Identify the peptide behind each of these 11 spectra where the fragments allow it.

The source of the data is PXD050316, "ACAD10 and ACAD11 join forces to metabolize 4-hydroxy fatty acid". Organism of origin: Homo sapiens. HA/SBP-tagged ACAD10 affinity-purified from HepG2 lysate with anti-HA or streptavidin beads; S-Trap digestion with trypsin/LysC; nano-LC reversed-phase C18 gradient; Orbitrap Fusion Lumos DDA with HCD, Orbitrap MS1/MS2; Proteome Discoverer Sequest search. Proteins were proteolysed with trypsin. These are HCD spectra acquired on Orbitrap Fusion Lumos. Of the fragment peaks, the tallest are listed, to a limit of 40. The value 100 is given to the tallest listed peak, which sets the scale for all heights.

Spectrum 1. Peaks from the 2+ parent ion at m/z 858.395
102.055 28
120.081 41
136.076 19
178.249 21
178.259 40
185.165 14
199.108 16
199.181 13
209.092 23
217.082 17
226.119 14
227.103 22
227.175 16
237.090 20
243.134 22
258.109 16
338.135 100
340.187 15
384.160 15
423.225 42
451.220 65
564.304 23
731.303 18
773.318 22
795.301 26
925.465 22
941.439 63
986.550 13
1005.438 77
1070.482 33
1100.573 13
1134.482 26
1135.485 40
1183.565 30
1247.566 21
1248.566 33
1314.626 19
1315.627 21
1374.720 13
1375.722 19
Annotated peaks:
237.090  y2 +M(+15.99)A
384.160  y3 +F
795.301  y6 +PYE(+21.98)
1005.438  y8 +PI
1134.482  y9 +E
1247.566  y10 +L
227.103  b2 +EP
731.303  y6-CH4SO
941.439  y8-CH4SO
1070.482  y9-CH4SO
1183.565  y10-CH4SO
209.092  b2-H2O
338.135  b3-H2O
451.220  b4-H2O
564.304  b5-H2O
1314.626  b11-H2O
102.055  a1
199.108  a2
199.181  internal LL-CO
227.175  internal LL
243.134  internal EL
340.187  internal PEL
120.081  F immonium
136.076  Y immonium
1248.566  y10 isotope
1315.627  b11-H2O isotope
Peptide: EPELLEPIPYEFM(+15.99)A and a sodium ion in place of a proton (+21.982 Da), position not fixed by the fragments
Reliability: 90%
Alternative assignments: nothing close

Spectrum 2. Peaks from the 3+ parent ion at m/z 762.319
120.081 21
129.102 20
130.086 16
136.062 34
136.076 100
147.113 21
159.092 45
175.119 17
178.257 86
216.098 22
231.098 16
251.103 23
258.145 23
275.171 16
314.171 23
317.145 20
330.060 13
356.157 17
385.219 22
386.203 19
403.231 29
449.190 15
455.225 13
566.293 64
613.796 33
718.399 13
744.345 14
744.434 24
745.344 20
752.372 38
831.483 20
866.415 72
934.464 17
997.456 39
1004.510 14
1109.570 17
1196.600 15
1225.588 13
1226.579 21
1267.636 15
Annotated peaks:
147.113  y1 +K
275.171  y2 +Q
403.231  y3 +Q
566.293  y4 +Y
752.372  y5 +W
866.415  y6 +N
997.456  y7 +M
129.102  y1-H2O
130.086  y1-NH3
258.145  y2-NH3
385.219  y3-H2O
386.203  y3-NH3
356.157  b4-H2O
455.225  b5-H2O
216.098  internal SQ
251.103  internal SY
136.076  Y immonium
159.092  W immonium
Peptide: ASQSVDYDGDSYMNWYQQK
Reliability: 90%
Alternative assignments: nothing close

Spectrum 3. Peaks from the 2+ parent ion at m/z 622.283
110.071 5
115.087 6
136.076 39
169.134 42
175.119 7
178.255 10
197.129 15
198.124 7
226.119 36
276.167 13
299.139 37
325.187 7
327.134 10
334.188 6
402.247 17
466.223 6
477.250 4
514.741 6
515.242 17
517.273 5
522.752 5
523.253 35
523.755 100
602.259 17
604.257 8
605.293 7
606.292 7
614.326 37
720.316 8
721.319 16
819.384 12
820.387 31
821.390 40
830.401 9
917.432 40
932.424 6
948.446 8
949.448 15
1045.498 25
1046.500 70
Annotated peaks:
175.119  y1 +R
402.247  y3 +NL
517.273  y4 +N(+0.98)
614.326  y5 +P
830.401  y7 +SE
917.432  y8 +S
327.134  b2 +YY
299.139  a2
136.076  Y immonium
Peptide: YYSSEPN(+0.98)NLR
Reliability: 98%
Alternative assignments: nothing close

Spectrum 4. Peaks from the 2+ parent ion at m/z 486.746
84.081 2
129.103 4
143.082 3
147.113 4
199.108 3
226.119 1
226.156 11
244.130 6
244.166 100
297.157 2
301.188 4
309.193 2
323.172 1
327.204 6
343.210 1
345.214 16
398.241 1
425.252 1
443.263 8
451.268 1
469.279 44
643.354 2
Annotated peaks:
343.210  y3 +PAR
643.354  y7
425.252  y4-NH3
Peptide: SNQGSGVPAR
Reliability: 60%
Alternative assignments: AASWNQAPK, 15%
The fragments do not clearly separate these candidates.

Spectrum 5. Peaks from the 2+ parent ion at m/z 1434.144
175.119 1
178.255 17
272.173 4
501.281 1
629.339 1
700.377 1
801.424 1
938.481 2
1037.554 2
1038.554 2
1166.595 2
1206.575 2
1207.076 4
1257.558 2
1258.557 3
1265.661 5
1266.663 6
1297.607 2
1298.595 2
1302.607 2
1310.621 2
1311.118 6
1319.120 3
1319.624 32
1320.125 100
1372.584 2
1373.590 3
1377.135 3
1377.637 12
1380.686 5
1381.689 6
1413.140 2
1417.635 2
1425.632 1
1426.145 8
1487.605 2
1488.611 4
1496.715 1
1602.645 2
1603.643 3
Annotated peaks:
175.119  y1 +R
272.173  y2 +P
501.281  y4 +TQ
629.339  y5 +Q
700.377  y6 +A
801.424  y7 +T
938.481  y8 +H
1037.554  y9 +V
1166.595  y10 +E
1265.661  y11 +V
1380.686  y12 +D
1372.584  b11
1487.605  b12 +D
1602.645  b13 +D
1425.632  precursor-NH3++
1038.554  y9 isotope
1266.663  y11 isotope
1381.689  y12 isotope
1488.611  b12 isotope
1603.643  b13 isotope
Peptide: DDPEVQFSWFVDDVEVHTAQTQPR, carrying a sodium ion in place of a proton (+21.982 Da) at an undetermined site
Reliability: 40%
Alternative assignments: nothing close

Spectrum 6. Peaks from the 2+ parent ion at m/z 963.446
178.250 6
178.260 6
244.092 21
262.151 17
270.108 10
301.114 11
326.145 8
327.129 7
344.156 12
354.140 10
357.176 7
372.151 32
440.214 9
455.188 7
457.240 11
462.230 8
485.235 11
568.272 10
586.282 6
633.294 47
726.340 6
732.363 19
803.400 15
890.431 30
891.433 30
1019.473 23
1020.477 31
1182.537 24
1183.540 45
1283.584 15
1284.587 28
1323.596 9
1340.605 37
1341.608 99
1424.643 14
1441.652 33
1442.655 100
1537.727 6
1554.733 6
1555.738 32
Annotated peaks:
1283.584  y10
1441.652  y12 +AS
1554.733  y13 +I
301.114  b3 +AND
372.151  b4 +A
485.235  b5 +I
633.294  y10-H2O++
354.140  b4-H2O
344.156  a4
457.240  a5
Peptide: ANDAIASAC(+57.02)LYIAC(+57.02)RQE
Reliability: 85%
Alternative assignments: nothing close

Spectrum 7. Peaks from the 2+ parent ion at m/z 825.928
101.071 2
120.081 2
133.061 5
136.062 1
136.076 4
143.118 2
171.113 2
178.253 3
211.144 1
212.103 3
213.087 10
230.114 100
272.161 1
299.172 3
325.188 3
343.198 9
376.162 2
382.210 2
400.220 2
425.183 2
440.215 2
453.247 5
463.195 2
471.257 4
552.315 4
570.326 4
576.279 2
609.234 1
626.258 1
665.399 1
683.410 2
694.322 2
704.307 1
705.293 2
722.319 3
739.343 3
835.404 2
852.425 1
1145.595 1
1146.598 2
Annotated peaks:
133.061  y1 +N
230.114  y2 +P
343.198  y3 +L
171.113  b2 +GL
299.172  b3 +Q
400.220  b4 +T
471.257  b5 +A
570.326  b6 +V
683.410  b7 +L
1145.595  b11
212.103  y2-H2O
213.087  y2-NH3
325.188  y3-H2O
382.210  b4-H2O
453.247  b5-H2O
552.315  b6-H2O
665.399  b7-H2O
143.118  a2
211.144  internal LP
272.161  internal TAV
376.162  internal NNF
425.183  internal NFY
463.195  internal SNNF
101.071  Q immonium
120.081  F immonium
136.076  Y immonium
1146.598  b11 isotope
Peptide: GLQTAVLSNNFYLPN
Reliability: 99%
Alternative assignments: nothing close

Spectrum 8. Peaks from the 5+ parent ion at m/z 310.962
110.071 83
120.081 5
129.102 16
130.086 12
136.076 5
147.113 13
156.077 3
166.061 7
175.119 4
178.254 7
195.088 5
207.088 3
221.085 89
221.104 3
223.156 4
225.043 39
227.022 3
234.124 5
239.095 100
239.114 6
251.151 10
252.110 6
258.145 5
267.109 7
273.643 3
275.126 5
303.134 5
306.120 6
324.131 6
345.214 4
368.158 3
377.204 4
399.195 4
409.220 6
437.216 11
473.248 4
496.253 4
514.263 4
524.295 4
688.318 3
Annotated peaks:
147.113  y1 +K
377.204  y3 +TE
514.263  y4 +H
129.102  y1-H2O
130.086  y1-NH3
258.145  y2-H2O
496.253  y4-H2O
306.120  internal HEG-H2O
324.131  internal HEG
368.158  internal HTE
437.216  internal LHEG
110.071  H immonium
Peptide: VLHEGLHNHHTEK
Reliability: 85%
Alternative assignments: nothing close

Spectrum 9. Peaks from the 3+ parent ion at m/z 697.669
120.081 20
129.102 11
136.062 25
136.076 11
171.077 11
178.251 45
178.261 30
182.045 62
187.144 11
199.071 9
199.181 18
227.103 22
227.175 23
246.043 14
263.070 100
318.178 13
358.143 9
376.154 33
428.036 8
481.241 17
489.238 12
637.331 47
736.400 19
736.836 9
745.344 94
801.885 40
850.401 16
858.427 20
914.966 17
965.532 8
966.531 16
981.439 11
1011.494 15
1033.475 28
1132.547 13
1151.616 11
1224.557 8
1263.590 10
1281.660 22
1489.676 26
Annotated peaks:
318.178  y3 +NGK
481.241  y4 +Y
637.331  y6 +GV
736.400  y7 +V
1011.494  y10 +GSM
1489.676  y14
745.344  y14++
801.885  y15++ +L
858.427  y16++ +I
914.966  y17++ +I
263.070  b2 +DM(+15.99)
376.154  b3 +I
489.238  b4 +I
850.401  b7 +LPE(+21.98)
981.439  b8 +M
1224.557  b11 +VGS
129.102  y1-H2O
736.836  y14-NH3++
199.071  b2-CH4SO
358.143  b3-H2O
199.181  internal II-CO
227.175  internal II
136.076  Y immonium
Peptide: DM(+15.99)IILPEMVGSMVGVYNGK with a sodium ion in place of a proton (+21.982 Da); the site is not settled
Reliability: 90%
Alternative assignments: nothing close

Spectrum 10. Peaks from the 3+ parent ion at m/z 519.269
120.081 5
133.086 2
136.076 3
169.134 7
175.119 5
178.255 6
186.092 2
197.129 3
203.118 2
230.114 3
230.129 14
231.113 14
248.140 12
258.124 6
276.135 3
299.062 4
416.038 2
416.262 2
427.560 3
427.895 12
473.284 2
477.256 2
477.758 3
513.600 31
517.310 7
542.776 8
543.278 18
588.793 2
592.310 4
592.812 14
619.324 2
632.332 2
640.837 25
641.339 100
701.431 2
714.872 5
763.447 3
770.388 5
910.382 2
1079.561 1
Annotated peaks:
175.119  y1 +R
416.262  y3 +QI
517.310  y4 +T
701.431  y6 +AI
477.256  y8++ +TE(+21.98)
542.776  y9++ +M
592.310  y10++ +V
640.837  y11++ +P
427.560  y11+++
276.135  b2 +QF
258.124  b2-H2O
248.140  a2
120.081  F immonium
Peptide: QFPVMTEAITQIR plus a sodium ion in place of a proton (+21.982 Da), site not determined
Reliability: 90%
Alternative assignments: nothing close

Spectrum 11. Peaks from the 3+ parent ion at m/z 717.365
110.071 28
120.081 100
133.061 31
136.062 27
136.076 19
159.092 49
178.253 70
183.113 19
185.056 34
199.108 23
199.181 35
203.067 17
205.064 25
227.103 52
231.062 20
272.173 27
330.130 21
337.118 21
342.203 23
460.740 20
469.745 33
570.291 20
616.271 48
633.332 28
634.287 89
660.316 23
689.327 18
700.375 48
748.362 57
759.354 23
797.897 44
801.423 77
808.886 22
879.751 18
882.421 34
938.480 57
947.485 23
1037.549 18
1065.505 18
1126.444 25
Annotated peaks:
133.061  y1 +N
337.118  y3 +GM(+15.99)
634.287  y6 +PTV
342.203  b3 +LLD
947.485  b9
570.291  y6-CH4SO
616.271  y6-H2O
199.181  a2
120.081  F immonium
Peptide: LLDFGSLSNLQVTQPTVGM(+15.99)N
Reliability: 85%
Alternative assignments: nothing close